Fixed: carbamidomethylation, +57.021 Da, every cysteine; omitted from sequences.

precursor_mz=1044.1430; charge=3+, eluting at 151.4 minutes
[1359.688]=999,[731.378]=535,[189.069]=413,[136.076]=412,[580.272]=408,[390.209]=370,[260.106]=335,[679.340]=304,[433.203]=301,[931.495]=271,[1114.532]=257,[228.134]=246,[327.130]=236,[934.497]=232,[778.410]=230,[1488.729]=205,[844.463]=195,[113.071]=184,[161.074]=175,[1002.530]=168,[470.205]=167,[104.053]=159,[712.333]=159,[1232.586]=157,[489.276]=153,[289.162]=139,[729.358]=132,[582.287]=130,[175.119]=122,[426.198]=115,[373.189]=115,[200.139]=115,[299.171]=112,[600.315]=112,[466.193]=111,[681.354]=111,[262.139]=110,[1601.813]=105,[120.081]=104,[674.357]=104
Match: ITGSGGNIDDTIEYIDSM(ox)DDASLGNAVTGGR, probability 0.90
Modified residues: oxidation on M18 | Intensity explained: 31% | Source protein: Major antigen, putative (Bma-lfi-1.1, A0A4E9FCT2) | Species: Brugia malayi | Residues the ladder does not order: I1-M18, N25-A26
Interpreted peaks: 104.05 [M immonium]; 136.08 [Y immonium]; 175.12 [y1]; 289.16 [y3]; 390.21 [y4]; 489.28 [y5]; 674.36 [y7]; 731.38 [y8]; 844.46 [y9]; 931.50 [y10]; 1002.53 [y11]; 1232.59 [y13]
Probable co-eluting peptide: GMALNLEPDNVGVVVFGNDK (2+), giving 189.07 [b2]; 260.11 [b3]; 262.14 [y2]; 373.19 [b4]; 433.20 [y4]; 580.27 [y5]; 600.32 [b6]; 679.34 [y6]; 729.36 [b7]; 778.41 [y7]; 934.50 [y9]; 1359.69 [y13]; 1488.73 [y14]; 1601.81 [y15]

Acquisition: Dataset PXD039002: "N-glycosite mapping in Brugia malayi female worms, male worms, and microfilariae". Derived from Brugia malayi. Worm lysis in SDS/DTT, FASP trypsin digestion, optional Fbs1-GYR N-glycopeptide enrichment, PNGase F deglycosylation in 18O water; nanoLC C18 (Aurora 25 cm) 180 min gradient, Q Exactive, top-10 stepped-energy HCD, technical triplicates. Conditions of this sample: material: whole worms; time: adult male; treatment: PNGase F deglycosylation in 18O water; extract: total tryptic peptides (no enrichment). Proteins were digested with trypsin. The mass spectrometer was Q Exactive.